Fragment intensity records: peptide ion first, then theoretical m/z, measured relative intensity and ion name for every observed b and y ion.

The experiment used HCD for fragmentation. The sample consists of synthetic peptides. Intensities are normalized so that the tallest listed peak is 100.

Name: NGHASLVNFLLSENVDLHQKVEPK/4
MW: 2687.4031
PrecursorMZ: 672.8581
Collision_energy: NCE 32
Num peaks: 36
147.113 21 y1
187.108 6 y3 2+
244.166 74 y2
309.131 6 b3
340.180 6 b7 2+
373.208 6 y3
380.168 8 b4
397.201 23 b8 2+
433.248 4 y7 2+
467.200 6 b5
470.735 28 b9 2+
472.277 6 y4
489.790 4 y8 2+
527.277 4 b10 2+
547.304 4 y9 2+
580.284 26 b6
600.372 6 y5
627.336 4 b12 2+
653.859 19 y11 2+
679.352 26 b7
718.381 23 y12 2+
741.411 4 y19 3+
761.897 75 y13 2+
770.422 4 y20 3+
793.395 77 b8
798.412 6 b15 2+
818.439 100 y14 2+
865.489 15 y7
874.981 23 y15 2+
912.468 8 b17 2+
940.464 45 b9
948.515 11 y16 2+
978.573 9 y8
1005.536 4 y17 2+
1053.548 11 b10
1093.600 11 y9

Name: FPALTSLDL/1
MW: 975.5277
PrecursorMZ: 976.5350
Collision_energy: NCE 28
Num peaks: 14
132.102 1 y1
245.128 24 b2
247.129 7 y2
316.166 61 b3
360.213 5 y3
429.250 61 b4
447.245 5 y4
530.297 68 b5
548.293 13 y5
617.329 32 b6
661.377 16 y6
730.413 47 b7
829.467 21 y8
845.440 100 b8

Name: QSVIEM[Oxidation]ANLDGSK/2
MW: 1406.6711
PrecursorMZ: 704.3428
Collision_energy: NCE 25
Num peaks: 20
147.113 9 y1
216.098 17 b2
234.145 3 y2
291.166 11 y3
315.166 24 b3
406.193 9 y4
428.250 10 b4
490.721 4 y9 2+
519.277 5 y5
547.263 16 y10 2+
557.293 4 b5
596.798 5 y11 2+
633.320 20 y6
640.314 2 y12 2+
704.328 100 b6
851.393 28 y8
980.435 55 y9
1093.519 31 y10
1192.588 13 y11
1279.620 5 y12

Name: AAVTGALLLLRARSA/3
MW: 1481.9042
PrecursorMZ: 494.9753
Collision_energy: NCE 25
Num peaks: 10
143.081 10 b2
242.150 7 b3
343.198 4 b4
450.293 1 y8 2+
506.835 3 y9 2+
542.353 4 y10 2+
570.864 48 y11 2+
621.388 100 y12 2+
670.922 42 y13 2+
706.441 5 y14 2+